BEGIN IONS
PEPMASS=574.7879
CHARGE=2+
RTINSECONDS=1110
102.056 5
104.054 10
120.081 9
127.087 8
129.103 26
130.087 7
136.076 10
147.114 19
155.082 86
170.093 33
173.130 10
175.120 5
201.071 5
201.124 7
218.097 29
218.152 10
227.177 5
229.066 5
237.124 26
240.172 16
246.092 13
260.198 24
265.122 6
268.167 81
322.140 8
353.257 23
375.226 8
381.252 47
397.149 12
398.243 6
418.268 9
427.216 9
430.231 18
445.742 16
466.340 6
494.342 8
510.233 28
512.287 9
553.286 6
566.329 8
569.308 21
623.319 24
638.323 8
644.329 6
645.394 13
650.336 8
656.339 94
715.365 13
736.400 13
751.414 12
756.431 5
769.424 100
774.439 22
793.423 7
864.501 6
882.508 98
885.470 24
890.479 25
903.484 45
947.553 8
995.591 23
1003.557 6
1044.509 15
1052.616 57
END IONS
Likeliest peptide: NMEENLSLAK, 99%
Elemental formula: C47H81N13O18S | Mass error: +6.0 ppm | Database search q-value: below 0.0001 | Organism: Acididesulfobacillus acetoxydans | Observed mass: 1147.561 Da | Residues the ladder does not order: N1-M2, N5-L6, S7-L8
Ion assignments: 903.484 -> y8, 218.097 -> a2, 129.103 -> y1-H2O, 885.470 -> y8-H2O, 774.439 -> y7, 147.114 -> y1, 645.394 -> y6, 246.092 -> b2, 218.152 -> y2, 104.054 -> imm. M, 418.268 -> y4, 201.124 -> y2-NH3, 130.087 -> y1-NH3, 102.056 -> imm. E, 229.066 -> b2-NH3, 756.431 -> y7-H2O
Probable second peptide in the scan: TYGLAVDPDAK (2+), giving 265.122 -> b2, 322.140 -> b3, 430.231 -> y4, 644.329 -> y6, 715.365 -> y7

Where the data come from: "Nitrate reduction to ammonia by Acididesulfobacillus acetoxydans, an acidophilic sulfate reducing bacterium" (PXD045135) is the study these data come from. Origin (species): Acididesulfobacillus acetoxydans. The sample: strain: DSM 29876; material: cells; medium: anoxic basal medium with glycerol and yeast extract; time: mid-exponential phase; treatment: nitrate as electron acceptor (20 mM nitrate). Peptides were produced with trypsin as the protease. Mass spectrometer: Orbitrap Exploris 480. Fragmentation method: HCD.